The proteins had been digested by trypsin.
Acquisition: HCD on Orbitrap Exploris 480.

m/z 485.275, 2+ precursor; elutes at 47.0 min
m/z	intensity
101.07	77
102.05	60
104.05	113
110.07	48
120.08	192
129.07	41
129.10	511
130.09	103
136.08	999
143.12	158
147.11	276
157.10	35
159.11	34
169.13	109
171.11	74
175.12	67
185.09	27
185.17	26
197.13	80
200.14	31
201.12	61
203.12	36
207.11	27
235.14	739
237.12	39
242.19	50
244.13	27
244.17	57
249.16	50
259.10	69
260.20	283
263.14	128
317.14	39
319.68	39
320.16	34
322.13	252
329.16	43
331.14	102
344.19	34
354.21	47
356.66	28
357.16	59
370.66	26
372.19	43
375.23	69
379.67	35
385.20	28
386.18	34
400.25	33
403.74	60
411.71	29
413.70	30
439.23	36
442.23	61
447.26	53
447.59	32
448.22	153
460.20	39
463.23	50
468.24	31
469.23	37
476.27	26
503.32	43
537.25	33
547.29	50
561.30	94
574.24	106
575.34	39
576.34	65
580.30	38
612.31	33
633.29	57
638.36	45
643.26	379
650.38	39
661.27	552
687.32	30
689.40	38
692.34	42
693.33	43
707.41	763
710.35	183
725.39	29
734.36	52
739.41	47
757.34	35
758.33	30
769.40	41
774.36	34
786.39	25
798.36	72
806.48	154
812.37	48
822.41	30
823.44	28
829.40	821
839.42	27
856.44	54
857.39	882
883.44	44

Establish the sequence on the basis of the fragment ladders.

Precursor at m/z 485.275 and 2+, hence neutral mass 968.535 Da.

y-ion series, C-terminus onward, starting at 19.018 (water plus a proton):
y1 147.11: +128.09 = K
y2 260.20: +113.09 = L/I
y3 375.23: +115.03 = D
y4 503.32: +128.09 = K
y5 650.38: +147.06 = F
y6 707.41: +57.03 = G
y7 806.48: +99.07 = V
Last y -> MH+ (whole peptide): 163.06 = Y

b ions read from the N-terminal end; the starting point is a proton (1.007):
b2 263.14: +262.13 = a gap that fits V + Y (order open)
b3 320.16: +57.02 = G
b(n) 710.35: +390.19 = a gap, not read here
b(n) 823.44: +113.09 = L/I
What remains between the final b ion and the whole peptide (MH+, less water)? 128.09 = K

Spectrum assigned to YVGFKDLK (calc. 968.533 Da). The masses do not tell L from I, so that choice is not read from the ladders.

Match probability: 99%
Ions assigned: 120.08 imm F, 129.10 y1-H2O, 130.09 y1-NH3, 136.08 imm Y, 147.11 y1, 235.14 a2, 242.19 y2-H2O, 260.20 y2, 263.14 b2, 320.16 b3, 354.21 y6++, 375.23 y3, 403.74 y7++, 448.22 internal GFKD, 476.27 prec-H2O++, 503.32 y4, 650.38 y5, 689.40 y6-H2O, 692.34 b6-H2O, 693.33 b6-NH3, 707.41 y6, 710.35 b6, 806.48 y7, 823.44 b7